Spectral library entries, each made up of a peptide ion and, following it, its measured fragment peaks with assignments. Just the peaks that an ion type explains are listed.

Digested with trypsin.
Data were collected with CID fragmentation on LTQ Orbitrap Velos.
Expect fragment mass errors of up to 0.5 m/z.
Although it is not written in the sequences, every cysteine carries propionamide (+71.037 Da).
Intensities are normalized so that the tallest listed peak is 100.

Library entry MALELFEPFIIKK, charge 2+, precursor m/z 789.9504
445.2 11 b4
558.4 9 b5
632.4 17 y10²⁺
705.5 9 b6
724.6 13 y12²⁺
745.5 64 y6
746.5 22 y6+i
834.5 33 b7
856.5 14 y7-H2O
874.5 41 y7
875.5 16 y7+i
1021.6 100 y8
1022.6 33 y8+i
1134.7 47 y9
1135.7 22 y9+i
1191.6 10 b10
1263.7 17 y10
1264.7 10 y10+i
1304.7 10 b11
Probability correct: 99%

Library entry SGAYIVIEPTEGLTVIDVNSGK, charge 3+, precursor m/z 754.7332
492.2 23 b5
504.3 9 y5
591.4 29 b6
619.3 42 y6
704.5 36 b7
705.5 9 b7+i
715.6 27 y14²⁺
732.5 100 y7
733.5 21 y7+i
766.2 11 b15²⁺
779.9 20 y15²⁺
822.7 22 b16²⁺
831.5 22 y8
833.6 21 b8
836.8 26 y16²⁺
877.3 41 y17-H2O²⁺
885.9 39 y17²⁺
932.6 16 y9
942.9 19 y18²⁺
1217.7 8 b12
1330.7 9 b13
Probability correct: 99%

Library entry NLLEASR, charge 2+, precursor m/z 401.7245
175.1 4 y1
200.1 26 a2
228.1 21 b2
313.2 3 a3
333.2 6 y3
341.2 14 b3
392.5 20 precursor-H2O²⁺
462.2 27 y4
470.3 4 b4
541.4 2 b5
575.4 100 y5
576.3 5 y5+i
688.5 4 y6
Probability correct: 99%

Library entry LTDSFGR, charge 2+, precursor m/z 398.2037
187.1 17 a2
215.1 26 b2
232.1 3 y2
312.2 4 b3-H2O
330.2 3 b3
379.3 10 y3
389.2 91 precursor-H2O²⁺
417.2 3 b4
466.4 15 y4
467.4 3 y4+i
563.3 2 y5-H2O
581.3 100 y5
582.3 2 y5+i
664.3 2 y6-H2O
682.4 16 y6
Probability correct: 99%

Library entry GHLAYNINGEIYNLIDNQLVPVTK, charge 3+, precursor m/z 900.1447
444.3 26 y4
445.3 4 y4+i
543.5 3 y5
787.2 3 b14²⁺
843.5 5 b15²⁺
1078.8 7 b19²⁺
1126.8 2 y10
1128.4 100 b20²⁺
1226.4 9 b22²⁺
1276.9 7 b23²⁺
Probability correct: 99%